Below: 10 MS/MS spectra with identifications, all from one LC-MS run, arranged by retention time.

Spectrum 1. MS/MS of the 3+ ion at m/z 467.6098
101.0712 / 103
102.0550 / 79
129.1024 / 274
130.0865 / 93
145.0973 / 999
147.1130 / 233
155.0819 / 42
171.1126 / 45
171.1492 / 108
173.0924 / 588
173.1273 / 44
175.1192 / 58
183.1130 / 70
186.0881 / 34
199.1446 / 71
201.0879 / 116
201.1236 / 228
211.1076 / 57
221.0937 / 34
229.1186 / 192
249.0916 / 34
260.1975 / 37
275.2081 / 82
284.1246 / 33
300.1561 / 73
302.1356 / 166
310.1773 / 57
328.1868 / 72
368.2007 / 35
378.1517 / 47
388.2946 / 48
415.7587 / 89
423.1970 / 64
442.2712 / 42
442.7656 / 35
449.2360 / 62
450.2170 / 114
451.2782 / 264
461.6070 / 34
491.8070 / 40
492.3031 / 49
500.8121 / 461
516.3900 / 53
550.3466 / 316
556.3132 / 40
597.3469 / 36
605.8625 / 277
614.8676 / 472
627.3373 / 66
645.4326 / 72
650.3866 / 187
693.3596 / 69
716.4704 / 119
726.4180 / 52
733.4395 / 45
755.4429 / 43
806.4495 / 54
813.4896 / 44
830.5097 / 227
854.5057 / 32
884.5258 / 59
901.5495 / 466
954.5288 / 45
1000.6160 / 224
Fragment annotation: 147.1130 [y1] | 275.2081 [y2] | 388.2946 [y3] | 516.3900 [y4] | 645.4326 [y5] | 716.4704 [y6] | 830.5097 [y7] | 415.7587 [y7(2+)] | 901.5495 [y8] | 451.2782 [y8(2+)] | 1000.6160 [y9] | 500.8121 [y9(2+)] | 550.3466 [y10(2+)] | 614.8676 [y11(2+)] | 650.3866 [y12(2+)] | 173.0924 [b2] | 302.1356 [b3] | 129.1024 [y1-H2O] | 130.0865 [y1-NH3] | 813.4896 [y7-NH3] | 884.5258 [y8-NH3] | 442.2712 [y8-H2O(2+)] | 442.7656 [y8-NH3(2+)] | 491.8070 [y9-H2O(2+)] | 492.3031 [y9-NH3(2+)] | 605.8625 [y11-H2O(2+)] | 155.0819 [b2-H2O] | 284.1246 [b3-H2O] | 145.0973 [a2] | 461.6070 [parent-H2O(3+)] | 171.1126 [internal VA] | 171.1492 [internal VV-CO] | 186.0881 [internal AN] | 199.1446 [internal VV] | 201.0879 [internal AE] | 201.1236 [internal EV-CO] | 211.1076 [internal EV-H2O] | 229.1186 [internal EV] | 300.1561 [internal AEV] | 310.1773 [internal EVV-H2O] | 328.1868 [internal EVV] | 102.0550 [imm. E]
Best candidate: TAEVVANAEKIKK - 0.99
Theoretical neutral mass: 1399.8035 Da | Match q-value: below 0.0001 | Species: Methanococcus maripaludis | Order not shown by the fragments: none

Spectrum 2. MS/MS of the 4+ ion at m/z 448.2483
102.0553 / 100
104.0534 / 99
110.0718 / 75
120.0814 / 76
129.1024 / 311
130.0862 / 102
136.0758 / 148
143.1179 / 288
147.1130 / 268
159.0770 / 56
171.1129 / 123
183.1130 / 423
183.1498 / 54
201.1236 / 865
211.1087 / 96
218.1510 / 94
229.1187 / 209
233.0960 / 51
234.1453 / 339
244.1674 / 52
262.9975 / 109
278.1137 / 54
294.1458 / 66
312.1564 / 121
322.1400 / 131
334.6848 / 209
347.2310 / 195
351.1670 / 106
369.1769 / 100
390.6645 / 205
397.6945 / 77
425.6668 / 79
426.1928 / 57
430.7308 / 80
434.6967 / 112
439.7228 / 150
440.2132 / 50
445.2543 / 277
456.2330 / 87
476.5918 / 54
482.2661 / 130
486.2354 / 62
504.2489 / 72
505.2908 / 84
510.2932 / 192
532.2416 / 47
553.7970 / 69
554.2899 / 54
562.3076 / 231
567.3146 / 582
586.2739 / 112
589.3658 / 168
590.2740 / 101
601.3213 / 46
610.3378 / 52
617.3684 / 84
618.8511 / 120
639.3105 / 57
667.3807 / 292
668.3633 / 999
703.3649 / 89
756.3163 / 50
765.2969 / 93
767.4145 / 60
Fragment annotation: 505.2908 [y9(2+)] | 562.3076 [y10(2+)] | 618.8511 [y11(2+)] | 667.3807 [y12(2+)] | 445.2543 [y12(3+)] | 229.1187 [b2] | 554.2899 [b5] | 553.7970 [y10-NH3(2+)] | 610.3378 [y11-NH3(2+)] | 211.1087 [b2-H2O] | 201.1236 [a2] | 102.0553 [imm. E] | 110.0718 [imm. H]
Best candidate: DLVEPLNGAKEGHRVR - 0.90
Theoretical neutral mass: 1788.9595 Da | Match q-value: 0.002 | Species: Methanococcus maripaludis | Order not shown by the fragments: D1-L2, V3-E4, G8-R16
Likely co-fragmented peptide: EVTGYISK, 2+, precursor 448.74. Ions: 147.1130 [y1] | 234.1453 [y2] | 347.2310 [y3] | 510.2932 [y4] | 567.3146 [y5] | 668.3633 [y6]

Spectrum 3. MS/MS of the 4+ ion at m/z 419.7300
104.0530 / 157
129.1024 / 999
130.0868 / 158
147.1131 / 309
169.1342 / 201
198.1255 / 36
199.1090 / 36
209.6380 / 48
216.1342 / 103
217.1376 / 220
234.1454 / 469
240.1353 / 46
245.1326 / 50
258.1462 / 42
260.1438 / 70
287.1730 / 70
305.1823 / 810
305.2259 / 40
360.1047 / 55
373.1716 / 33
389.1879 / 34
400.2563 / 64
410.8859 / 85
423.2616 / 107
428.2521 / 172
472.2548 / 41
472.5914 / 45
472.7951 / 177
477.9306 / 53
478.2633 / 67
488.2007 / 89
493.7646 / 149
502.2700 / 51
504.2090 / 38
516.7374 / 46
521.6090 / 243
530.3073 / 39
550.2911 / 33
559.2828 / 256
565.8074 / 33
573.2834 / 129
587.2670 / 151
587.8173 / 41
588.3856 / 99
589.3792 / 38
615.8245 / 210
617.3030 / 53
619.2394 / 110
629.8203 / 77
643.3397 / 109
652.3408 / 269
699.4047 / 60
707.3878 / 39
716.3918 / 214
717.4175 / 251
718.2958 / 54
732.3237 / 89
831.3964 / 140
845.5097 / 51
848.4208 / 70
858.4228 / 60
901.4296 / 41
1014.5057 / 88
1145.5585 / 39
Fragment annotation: 147.1131 [y1] | 234.1454 [y2] | 305.1823 [y3] | 209.6380 [y4(2+)] | 717.4175 [y7] | 845.5097 [y8] | 423.2616 [y8(2+)] | 472.7951 [y9(2+)] | 530.3073 [y10(2+)] | 587.8173 [y11(2+)] | 652.3408 [y12(2+)] | 716.3918 [y13(2+)] | 477.9306 [y13(3+)] | 521.6090 [y14(3+)] | 245.1326 [b2] | 502.2700 [b4] | 617.3030 [b5] | 732.3237 [b6] | 831.3964 [b7] | 1145.5585 [b10] | 573.2834 [b10(2+)] | 629.8203 [b11(2+)] | 129.1024 [y1-H2O] | 130.0868 [y1-NH3] | 216.1342 [y2-H2O] | 287.1730 [y3-H2O] | 400.2563 [y4-H2O] | 699.4047 [y7-H2O] | 643.3397 [y12-H2O(2+)] | 707.3878 [y13-H2O(2+)] | 217.1376 [a2] | 240.1353 [internal KE-H2O] | 258.1462 [internal KE] | 260.1438 [internal MK] | 360.1047 [internal EDD] | 373.1716 [internal KED] | 389.1879 [internal MKE] | 428.2521 [internal KEGL] | 488.2007 [internal KEDD] | 104.0530 [imm. M] | 478.2633 [y13(3+) iso1]
Best candidate: LMKEDDVKEGLIASK - 0.99
Theoretical neutral mass: 1674.8862 Da | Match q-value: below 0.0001 | Species: Methanococcus maripaludis | Order not shown by the fragments: E9-G10

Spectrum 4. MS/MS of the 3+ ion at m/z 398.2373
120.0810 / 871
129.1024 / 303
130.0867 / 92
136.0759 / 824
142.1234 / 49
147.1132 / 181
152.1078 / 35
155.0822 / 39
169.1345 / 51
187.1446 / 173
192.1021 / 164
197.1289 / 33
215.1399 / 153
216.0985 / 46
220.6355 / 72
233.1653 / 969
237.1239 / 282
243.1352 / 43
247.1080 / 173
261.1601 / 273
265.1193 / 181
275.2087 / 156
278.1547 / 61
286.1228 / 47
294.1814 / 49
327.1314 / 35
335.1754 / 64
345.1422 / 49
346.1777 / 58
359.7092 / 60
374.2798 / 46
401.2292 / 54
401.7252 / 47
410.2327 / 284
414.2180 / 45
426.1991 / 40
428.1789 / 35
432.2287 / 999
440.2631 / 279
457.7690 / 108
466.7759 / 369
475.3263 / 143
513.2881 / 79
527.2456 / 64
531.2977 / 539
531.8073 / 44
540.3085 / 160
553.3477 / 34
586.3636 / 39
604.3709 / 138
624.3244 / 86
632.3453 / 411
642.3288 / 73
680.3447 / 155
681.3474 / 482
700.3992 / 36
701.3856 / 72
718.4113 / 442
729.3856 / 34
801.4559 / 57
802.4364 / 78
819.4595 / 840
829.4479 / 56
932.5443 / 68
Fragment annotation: 147.1132 [y1] | 275.2087 [y2] | 374.2798 [y3] | 475.3263 [y4] | 604.3709 [y5] | 718.4113 [y6] | 359.7092 [y6(2+)] | 819.4595 [y7] | 410.2327 [y7(2+)] | 932.5443 [y8] | 466.7759 [y8(2+)] | 540.3085 [y9(2+)] | 261.1601 [b2] | 129.1024 [y1-H2O] | 130.0867 [y1-NH3] | 586.3636 [y5-H2O] | 700.3992 [y6-H2O] | 701.3856 [y6-NH3] | 801.4559 [y7-H2O] | 802.4364 [y7-NH3] | 401.2292 [y7-H2O(2+)] | 457.7690 [y8-H2O(2+)] | 233.1653 [a2] | 187.1446 [internal LT-CO] | 197.1289 [internal LT-H2O] | 215.1399 [internal LT] | 216.0985 [internal TN] | 327.1314 [internal TNE-H2O] | 345.1422 [internal TNE] | 120.0810 [imm. F]
Best candidate: LFLTNETVKK - 0.99
Theoretical neutral mass: 1191.6863 Da | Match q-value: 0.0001 | Species: Methanococcus maripaludis | Order not shown by the fragments: none

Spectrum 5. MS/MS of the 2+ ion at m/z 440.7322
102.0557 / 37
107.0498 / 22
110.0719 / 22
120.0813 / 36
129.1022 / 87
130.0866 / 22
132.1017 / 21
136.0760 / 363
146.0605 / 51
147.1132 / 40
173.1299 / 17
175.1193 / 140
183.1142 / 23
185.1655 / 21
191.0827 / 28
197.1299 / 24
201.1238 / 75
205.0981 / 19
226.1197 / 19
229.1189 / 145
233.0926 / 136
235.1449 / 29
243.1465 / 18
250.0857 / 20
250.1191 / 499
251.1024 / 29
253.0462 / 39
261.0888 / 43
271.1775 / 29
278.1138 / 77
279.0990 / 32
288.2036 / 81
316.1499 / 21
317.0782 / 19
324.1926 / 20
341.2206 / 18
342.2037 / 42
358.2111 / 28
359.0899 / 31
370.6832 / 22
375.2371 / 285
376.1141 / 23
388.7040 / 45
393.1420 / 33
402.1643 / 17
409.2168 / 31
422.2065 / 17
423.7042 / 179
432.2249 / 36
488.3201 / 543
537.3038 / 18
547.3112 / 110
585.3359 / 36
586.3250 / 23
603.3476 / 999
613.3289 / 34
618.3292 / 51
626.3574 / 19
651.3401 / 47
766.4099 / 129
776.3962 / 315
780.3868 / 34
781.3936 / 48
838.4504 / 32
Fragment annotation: 175.1193 [y1] | 288.2036 [y2] | 375.2371 [y3] | 488.3201 [y4] | 603.3476 [y5] | 766.4099 [y6] | 278.1138 [b2] | 393.1420 [b3] | 271.1775 [y2-NH3] | 358.2111 [y3-NH3] | 585.3359 [y5-H2O] | 586.3250 [y5-NH3] | 261.0888 [b2-NH3] | 376.1141 [b3-NH3] | 250.1191 [a2] | 173.1299 [internal LS-CO] | 183.1142 [internal LS-H2O] | 201.1238 [internal LS] | 229.1189 [internal DL] | 251.1024 [internal YD-CO] | 279.0990 [internal YD] | 316.1499 [internal DLS] | 136.0760 [imm. Y]
Best candidate: NYDLSLR - 0.99
Theoretical neutral mass: 879.4450 Da | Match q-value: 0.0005 | Species: Methanococcus maripaludis | Order not shown by the fragments: none

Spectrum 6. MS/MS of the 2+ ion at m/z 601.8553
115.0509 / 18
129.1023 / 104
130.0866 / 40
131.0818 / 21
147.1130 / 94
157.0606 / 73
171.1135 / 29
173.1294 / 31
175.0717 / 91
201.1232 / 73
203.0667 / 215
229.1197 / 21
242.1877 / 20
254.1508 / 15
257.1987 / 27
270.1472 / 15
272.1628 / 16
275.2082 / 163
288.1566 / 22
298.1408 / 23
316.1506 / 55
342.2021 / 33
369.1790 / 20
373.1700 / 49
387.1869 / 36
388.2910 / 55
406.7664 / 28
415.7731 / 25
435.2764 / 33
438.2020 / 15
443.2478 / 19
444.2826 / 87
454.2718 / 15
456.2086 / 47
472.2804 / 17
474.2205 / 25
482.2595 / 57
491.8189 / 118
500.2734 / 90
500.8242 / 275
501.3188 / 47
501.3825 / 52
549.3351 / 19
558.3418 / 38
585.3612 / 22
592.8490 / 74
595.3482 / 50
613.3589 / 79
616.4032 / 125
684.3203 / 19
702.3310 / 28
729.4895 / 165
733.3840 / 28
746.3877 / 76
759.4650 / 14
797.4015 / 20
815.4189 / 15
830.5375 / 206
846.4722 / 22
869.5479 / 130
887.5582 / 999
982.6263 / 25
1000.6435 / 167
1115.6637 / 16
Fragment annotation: 147.1130 [y1] | 275.2082 [y2] | 388.2910 [y3] | 501.3825 [y4] | 616.4032 [y5] | 729.4895 [y6] | 830.5375 [y7] | 415.7731 [y7(2+)] | 887.5582 [y8] | 444.2826 [y8(2+)] | 1000.6435 [y9] | 500.8242 [y9(2+)] | 1115.6637 [y10] | 558.3418 [y10(2+)] | 203.0667 [b2] | 316.1506 [b3] | 373.1700 [b4] | 474.2205 [b5] | 702.3310 [b7] | 815.4189 [b8] | 129.1023 [y1-H2O] | 130.0866 [y1-NH3] | 257.1987 [y2-H2O] | 406.7664 [y7-H2O(2+)] | 869.5479 [y8-H2O] | 435.2764 [y8-H2O(2+)] | 982.6263 [y9-H2O] | 491.8189 [y9-H2O(2+)] | 549.3351 [y10-H2O(2+)] | 298.1408 [b3-H2O] | 456.2086 [b5-H2O] | 684.3203 [b7-H2O] | 797.4015 [b8-H2O] | 175.0717 [a2] | 288.1566 [a3] | 592.8490 [parent-H2O(2+)] | 171.1135 [internal IG] | 201.1232 [internal DI-CO] | 229.1197 [internal DI] | 242.1877 [internal IK] | 254.1508 [internal IGT-H2O] | 272.1628 [internal IGT] | 342.2021 [internal LDL] | 387.1869 [internal DIGT] | 443.2478 [internal TLDL]
Best candidate: SDIGTLDLIKK - 0.99
Theoretical neutral mass: 1201.6918 Da | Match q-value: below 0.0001 | Species: Methanococcus maripaludis | Order not shown by the fragments: none

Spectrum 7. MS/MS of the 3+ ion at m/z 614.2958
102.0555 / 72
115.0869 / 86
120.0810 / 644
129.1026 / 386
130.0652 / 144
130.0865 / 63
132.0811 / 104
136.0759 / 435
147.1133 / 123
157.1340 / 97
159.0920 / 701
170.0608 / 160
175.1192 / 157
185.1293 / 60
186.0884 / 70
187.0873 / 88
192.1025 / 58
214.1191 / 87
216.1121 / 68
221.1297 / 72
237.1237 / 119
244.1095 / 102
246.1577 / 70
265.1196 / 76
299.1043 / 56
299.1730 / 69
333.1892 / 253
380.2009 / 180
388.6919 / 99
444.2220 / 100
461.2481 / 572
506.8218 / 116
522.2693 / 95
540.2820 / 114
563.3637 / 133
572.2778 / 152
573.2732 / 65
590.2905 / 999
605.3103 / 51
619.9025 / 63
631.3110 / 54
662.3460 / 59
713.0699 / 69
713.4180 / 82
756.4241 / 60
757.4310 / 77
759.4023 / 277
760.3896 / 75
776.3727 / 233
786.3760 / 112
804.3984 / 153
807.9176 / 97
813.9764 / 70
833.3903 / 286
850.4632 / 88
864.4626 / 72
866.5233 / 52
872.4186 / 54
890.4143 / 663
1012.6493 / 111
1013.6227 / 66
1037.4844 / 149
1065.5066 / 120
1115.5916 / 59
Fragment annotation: 175.1192 [y1] | 246.1577 [y2] | 333.1892 [y3] | 461.2481 [y4] | 590.2905 [y5] | 776.3727 [y6] | 388.6919 [y6(2+)] | 833.3903 [y7] | 890.4143 [y8] | 1037.4844 [y9] | 265.1196 [b2] | 540.2820 [b4] | 804.3984 [b6] | 1065.5066 [b9] | 444.2220 [y4-NH3] | 572.2778 [y5-H2O] | 522.2693 [b4-H2O] | 786.3760 [b6-H2O] | 237.1237 [a2] | 216.1121 [internal GW-CO] | 244.1095 [internal GW] | 102.0555 [imm. E] | 120.0810 [imm. F] | 136.0759 [imm. Y] | 159.0920 [imm. W]
Best candidate: YTKFYTFGGWEQSAR - 0.99
Theoretical neutral mass: 1839.8580 Da | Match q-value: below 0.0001 | Species: Methanococcus maripaludis | Order not shown by the fragments: Y1-T2, K3-F4, Y5-T6

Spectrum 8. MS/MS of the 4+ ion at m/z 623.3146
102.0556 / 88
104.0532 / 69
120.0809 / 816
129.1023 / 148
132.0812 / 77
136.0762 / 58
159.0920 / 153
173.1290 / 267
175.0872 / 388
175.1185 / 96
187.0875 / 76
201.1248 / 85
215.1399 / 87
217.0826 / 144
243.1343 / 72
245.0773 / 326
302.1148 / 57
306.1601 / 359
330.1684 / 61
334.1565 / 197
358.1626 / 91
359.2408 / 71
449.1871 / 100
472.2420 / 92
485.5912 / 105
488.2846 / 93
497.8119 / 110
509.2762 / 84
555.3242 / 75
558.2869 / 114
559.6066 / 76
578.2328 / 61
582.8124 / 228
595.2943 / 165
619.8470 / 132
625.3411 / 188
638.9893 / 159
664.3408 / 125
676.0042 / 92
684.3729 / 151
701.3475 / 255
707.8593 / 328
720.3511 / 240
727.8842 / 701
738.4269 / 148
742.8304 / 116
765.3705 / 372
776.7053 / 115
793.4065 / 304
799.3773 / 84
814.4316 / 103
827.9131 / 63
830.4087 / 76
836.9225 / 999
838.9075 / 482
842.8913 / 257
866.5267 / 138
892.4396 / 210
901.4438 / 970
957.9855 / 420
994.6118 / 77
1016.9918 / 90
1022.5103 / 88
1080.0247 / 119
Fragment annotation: 175.1185 [y1] | 509.2762 [y8(2+)] | 582.8124 [y9(2+)] | 664.3408 [y10(2+)] | 707.8593 [y11(2+)] | 472.2420 [y11(3+)] | 765.3705 [y12(2+)] | 838.9075 [y13(2+)] | 559.6066 [y13(3+)] | 1016.9918 [y16(2+)] | 201.1248 [b2] | 330.1684 [b3] | 701.3475 [b6] | 814.4316 [b7] | 173.1290 [a2] | 102.0556 [imm. E] | 120.0809 [imm. F] | 136.0762 [imm. Y]
Best candidate: SLEKNEIFDSYFKNLSDRER - 0.99
Theoretical neutral mass: 2489.2187 Da | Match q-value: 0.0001 | Species: Methanococcus maripaludis | Order not shown by the fragments: S1-L2, N5-E6, K13-E19
Likely co-fragmented peptide: FWDEIESMSEEDKKIHEAIR, 4+, precursor 623.80. Ions: 334.1565 [b2] | 359.2408 [y3] | 488.2846 [y4] | 625.3411 [y5] | 738.4269 [y6] | 866.5267 [y7] | 994.6118 [y8]

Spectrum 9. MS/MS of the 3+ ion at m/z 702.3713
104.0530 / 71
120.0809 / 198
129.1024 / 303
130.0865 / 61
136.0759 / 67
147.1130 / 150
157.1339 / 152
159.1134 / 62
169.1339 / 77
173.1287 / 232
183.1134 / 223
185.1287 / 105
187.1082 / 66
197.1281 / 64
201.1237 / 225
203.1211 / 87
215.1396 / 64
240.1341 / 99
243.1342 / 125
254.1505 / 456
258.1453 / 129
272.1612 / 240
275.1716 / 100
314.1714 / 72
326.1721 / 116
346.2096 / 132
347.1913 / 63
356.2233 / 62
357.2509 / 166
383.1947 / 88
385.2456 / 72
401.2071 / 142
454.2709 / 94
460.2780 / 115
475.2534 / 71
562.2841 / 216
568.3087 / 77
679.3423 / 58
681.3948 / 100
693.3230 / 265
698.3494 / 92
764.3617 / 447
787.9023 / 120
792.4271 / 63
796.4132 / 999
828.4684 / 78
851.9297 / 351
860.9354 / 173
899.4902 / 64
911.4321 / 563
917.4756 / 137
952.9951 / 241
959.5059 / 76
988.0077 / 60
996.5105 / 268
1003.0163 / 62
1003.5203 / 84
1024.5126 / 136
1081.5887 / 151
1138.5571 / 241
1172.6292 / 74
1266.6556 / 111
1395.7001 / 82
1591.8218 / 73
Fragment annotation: 147.1130 [y1] | 275.1716 [y2] | 346.2096 [y3] | 475.2534 [y4] | 562.2841 [y5] | 693.3230 [y6] | 764.3617 [y7] | 911.4321 [y8] | 1024.5126 [y9] | 1138.5571 [y10] | 1266.6556 [y11] | 1395.7001 [y12] | 698.3494 [y12(2+)] | 1591.8218 [y14] | 796.4132 [y14(2+)] | 860.9354 [y15(2+)] | 917.4756 [y16(2+)] | 952.9951 [y17(2+)] | 996.5105 [y18(2+)] | 201.1237 [b2] | 272.1612 [b3] | 385.2456 [b4] | 1081.5887 [b10] | 129.1024 [y1-H2O] | 130.0865 [y1-NH3] | 258.1453 [y2-NH3] | 787.9023 [y14-NH3(2+)] | 851.9297 [y15-H2O(2+)] | 183.1134 [b2-H2O] | 254.1505 [b3-H2O] | 173.1287 [a2] | 357.2509 [a4] | 157.1339 [internal AI-CO] | 169.1339 [internal PV-CO] | 185.1287 [internal AI] | 197.1281 [internal PV] | 215.1396 [internal IE-CO] | 243.1342 [internal IE] | 314.1714 [internal AIE] | 326.1721 [internal EPV] | 401.2071 [internal SAIE] | 568.3087 [internal PVEKN] | 681.3948 [internal PVEKNI] | 104.0530 [imm. M] | 120.0809 [imm. F]
Best candidate: LSAIEPVEKNIFAMSEAQK - 0.99
Theoretical neutral mass: 2104.0874 Da | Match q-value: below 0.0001 | Species: Methanococcus maripaludis | Order not shown by the fragments: P6-V7

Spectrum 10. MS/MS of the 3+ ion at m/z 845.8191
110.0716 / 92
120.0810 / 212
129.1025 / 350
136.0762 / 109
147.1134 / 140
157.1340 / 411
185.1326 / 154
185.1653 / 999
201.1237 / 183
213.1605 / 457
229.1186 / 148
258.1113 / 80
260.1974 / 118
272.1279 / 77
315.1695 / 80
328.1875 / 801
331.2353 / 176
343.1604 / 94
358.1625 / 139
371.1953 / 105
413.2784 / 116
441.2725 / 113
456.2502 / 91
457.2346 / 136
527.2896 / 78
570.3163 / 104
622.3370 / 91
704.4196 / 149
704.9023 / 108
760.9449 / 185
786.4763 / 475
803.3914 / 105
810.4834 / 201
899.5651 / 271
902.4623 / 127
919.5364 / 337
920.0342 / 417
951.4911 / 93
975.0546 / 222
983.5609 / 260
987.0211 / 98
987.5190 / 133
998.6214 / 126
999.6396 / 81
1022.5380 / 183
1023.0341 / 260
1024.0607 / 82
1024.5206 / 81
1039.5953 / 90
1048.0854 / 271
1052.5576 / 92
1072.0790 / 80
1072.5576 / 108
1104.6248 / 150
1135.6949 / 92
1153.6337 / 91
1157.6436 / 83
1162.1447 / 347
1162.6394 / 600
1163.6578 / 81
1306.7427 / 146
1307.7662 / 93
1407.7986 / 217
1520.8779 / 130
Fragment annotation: 147.1134 [y1] | 260.1974 [y2] | 331.2353 [y3] | 786.4763 [y8] | 899.5651 [y9] | 998.6214 [y10] | 1135.6949 [y11] | 1306.7427 [y13] | 1407.7986 [y14] | 1520.8779 [y15] | 760.9449 [y15(2+)] | 810.4834 [y16(2+)] | 919.5364 [y18(2+)] | 983.5609 [y19(2+)] | 1048.0854 [y20(2+)] | 1104.6248 [y21(2+)] | 1162.1447 [y22(2+)] | 213.1605 [b2] | 328.1875 [b3] | 441.2725 [b4] | 570.3163 [b5] | 129.1025 [y1-H2O] | 413.2784 [y4-NH3] | 975.0546 [y19-NH3(2+)] | 1153.6337 [y22-NH3(2+)] | 185.1653 [a2] | 201.1237 [internal DL-CO] | 229.1186 [internal DL] | 258.1113 [internal EQ] | 358.1625 [internal DLE] | 371.1953 [internal LEQ] | 456.2502 [internal PTASV] | 457.2346 [internal VDLE] | 110.0716 [imm. H] | 120.0810 [imm. F] | 920.0342 [y18(2+) iso1] | 1162.6394 [y22(2+) iso1]
Best candidate: IVDLEQFAVITGNHVLPTASVALK - 0.99
Theoretical neutral mass: 2534.4108 Da | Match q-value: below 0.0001 | Species: Methanococcus maripaludis | Order not shown by the fragments: I1-V2, F7-A8, G12-N13, P17-V21

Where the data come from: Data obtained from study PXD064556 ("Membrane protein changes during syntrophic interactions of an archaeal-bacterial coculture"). Species in the dataset: Nitratidesulfovibrio vulgaris str. Hildenborough and Methanococcus maripaludis S2. Sample details: treatment: monoculture; material: whole cells; medium: CCMA medium, anaerobic, 37 °C; time: stationary phase. The peptides result from digestion with trypsin. The mass spectrometer used was Orbitrap Exploris 480, with HCD as the fragmentation method.